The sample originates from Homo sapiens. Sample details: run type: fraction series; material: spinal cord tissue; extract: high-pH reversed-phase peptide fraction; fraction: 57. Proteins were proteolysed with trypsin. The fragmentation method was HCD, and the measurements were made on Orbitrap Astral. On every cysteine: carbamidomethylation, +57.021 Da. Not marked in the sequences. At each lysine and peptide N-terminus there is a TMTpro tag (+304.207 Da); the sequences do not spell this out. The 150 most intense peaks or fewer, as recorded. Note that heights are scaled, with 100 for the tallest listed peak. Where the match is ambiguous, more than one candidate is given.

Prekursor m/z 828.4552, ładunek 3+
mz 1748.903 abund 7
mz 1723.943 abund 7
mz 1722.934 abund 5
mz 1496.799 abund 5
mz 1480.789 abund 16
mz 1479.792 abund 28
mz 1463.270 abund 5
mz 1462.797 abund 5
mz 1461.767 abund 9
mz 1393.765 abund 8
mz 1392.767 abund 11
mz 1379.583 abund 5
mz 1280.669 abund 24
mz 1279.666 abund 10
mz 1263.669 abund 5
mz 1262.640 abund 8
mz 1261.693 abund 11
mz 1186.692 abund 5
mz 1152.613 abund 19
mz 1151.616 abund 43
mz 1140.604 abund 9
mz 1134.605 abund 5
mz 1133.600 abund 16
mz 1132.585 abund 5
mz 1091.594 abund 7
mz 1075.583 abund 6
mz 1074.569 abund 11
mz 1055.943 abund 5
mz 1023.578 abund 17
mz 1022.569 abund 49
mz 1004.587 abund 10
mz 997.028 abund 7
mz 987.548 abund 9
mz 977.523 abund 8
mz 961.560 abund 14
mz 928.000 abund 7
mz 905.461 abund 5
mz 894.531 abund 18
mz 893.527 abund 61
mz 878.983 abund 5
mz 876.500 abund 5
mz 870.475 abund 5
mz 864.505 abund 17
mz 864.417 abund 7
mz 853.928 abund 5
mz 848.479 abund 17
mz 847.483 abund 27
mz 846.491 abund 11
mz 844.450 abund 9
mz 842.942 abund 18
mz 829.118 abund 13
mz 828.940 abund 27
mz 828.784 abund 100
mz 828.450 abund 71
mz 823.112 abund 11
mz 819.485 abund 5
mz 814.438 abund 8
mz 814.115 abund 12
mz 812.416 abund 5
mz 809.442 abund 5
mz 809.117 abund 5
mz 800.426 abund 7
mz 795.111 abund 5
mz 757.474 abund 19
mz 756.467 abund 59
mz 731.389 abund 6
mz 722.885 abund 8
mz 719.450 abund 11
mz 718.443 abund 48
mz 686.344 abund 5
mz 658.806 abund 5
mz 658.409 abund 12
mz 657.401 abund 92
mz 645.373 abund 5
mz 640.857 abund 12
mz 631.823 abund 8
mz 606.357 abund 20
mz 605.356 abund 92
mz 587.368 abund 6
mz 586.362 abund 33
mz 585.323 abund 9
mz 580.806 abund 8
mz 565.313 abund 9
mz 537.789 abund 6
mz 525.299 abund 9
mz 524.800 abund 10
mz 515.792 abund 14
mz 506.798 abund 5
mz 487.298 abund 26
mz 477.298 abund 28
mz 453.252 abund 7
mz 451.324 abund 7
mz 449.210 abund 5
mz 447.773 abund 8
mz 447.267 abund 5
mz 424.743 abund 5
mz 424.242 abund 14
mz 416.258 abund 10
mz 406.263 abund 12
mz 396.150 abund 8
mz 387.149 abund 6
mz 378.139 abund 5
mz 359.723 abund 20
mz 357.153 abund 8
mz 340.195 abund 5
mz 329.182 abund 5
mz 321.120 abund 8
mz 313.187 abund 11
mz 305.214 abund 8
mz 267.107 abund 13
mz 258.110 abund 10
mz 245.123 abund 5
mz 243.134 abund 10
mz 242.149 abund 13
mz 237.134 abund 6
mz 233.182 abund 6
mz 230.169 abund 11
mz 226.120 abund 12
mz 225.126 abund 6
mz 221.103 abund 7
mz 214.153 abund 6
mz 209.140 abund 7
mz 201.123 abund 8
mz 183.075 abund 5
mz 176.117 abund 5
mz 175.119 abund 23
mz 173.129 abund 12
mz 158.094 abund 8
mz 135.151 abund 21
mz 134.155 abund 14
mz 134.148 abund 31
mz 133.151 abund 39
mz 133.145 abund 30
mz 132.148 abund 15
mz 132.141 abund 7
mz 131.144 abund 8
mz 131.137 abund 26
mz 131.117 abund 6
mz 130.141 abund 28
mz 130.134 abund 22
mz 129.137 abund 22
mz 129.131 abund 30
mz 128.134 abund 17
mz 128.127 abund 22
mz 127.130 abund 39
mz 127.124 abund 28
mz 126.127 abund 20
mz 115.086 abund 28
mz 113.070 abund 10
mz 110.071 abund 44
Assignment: TAQLER[Deamidated]SLQEEHVAVAQLR 90%
Modifications: citrullination on R6 | Calculated monoisotopic mass: 2482.3464 Da | Mass error: -1.1 ppm | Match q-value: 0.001 | Taxon: Homo sapiens | Observed mass: 2482.344 Da | Stretches of unproven order: Q17-L18
Ion assignments: imm H at 110.071; tag reporter at 126.127; tag reporter at 127.124; tag reporter at 127.130; tag reporter at 128.127; tag reporter at 128.134; tag reporter at 129.131; tag reporter at 129.137; tag reporter at 130.134; tag reporter at 130.141; tag reporter at 131.137; tag reporter at 131.144; tag reporter at 132.141; tag reporter at 132.148; tag reporter at 133.145; tag reporter at 133.151; tag reporter at 134.148; tag reporter at 134.155; tag reporter at 135.151; y1-NH3+ at 158.094; int(SL-CO) at 173.129; y1+ at 175.119; int(SL) at 201.123; int(HV-CO) at 209.140; int(QL-CO) at 214.153; int(HV) at 237.134; int(QL) at 242.149; int(LE) at 243.134; int(R[Deamidated]S) at 245.123; int(QE) at 258.110; int(EH) at 267.107; whole tag at 305.214; int(AQL) at 313.187; int(SLQ) at 329.182; int(EEH-H2O) at 378.139; int(QEE) at 387.149; int(EEH) at 396.150; b1+ at 406.263; y3+ at 416.258; y8++ at 447.267; b2+ at 477.298; y4+ at 487.298; b7-NH3++ at 537.789; y5+ at 586.362; y5+ iso1 at 587.368; b3+ at 605.356; b3+ iso1 at 606.357; y11-NH3++ at 631.823; y6+ at 657.401; y6+ iso1 at 658.409; b4+ at 718.443; b4+ iso1 at 719.450; b10-NH3++ at 722.885; b10++ at 731.389; y7+ at 756.467; y7+ iso1 at 757.474; a5+ at 819.485; prec+++ at 828.450; prec+++ iso1 at 828.784; prec+++ iso2 at 829.118; b5+ at 847.483; b5+ iso1 at 848.479; y8-NH3+ at 876.500; y8+ at 893.527; y8+ iso1 at 894.531; b13-NH3++ at 905.461; b6-NH3+ at 987.548; b6+ at 1004.587; y9+ at 1022.569; y9+ iso1 at 1023.578; b7-NH3+ at 1074.569; b7+ at 1091.594; y10-H2O+ at 1133.600; y10-H2O+ iso1 at 1134.605; y10+ at 1151.616; y10+ iso1 at 1152.613; b8-H2O+ at 1186.692; y11-NH3+ at 1262.640; y11+ at 1279.666; y12+ at 1392.767; y12+ iso1 at 1393.765; b10+ at 1461.767; y13+ at 1479.792; y13+ iso1 at 1480.789; y15-NH3+ at 1748.903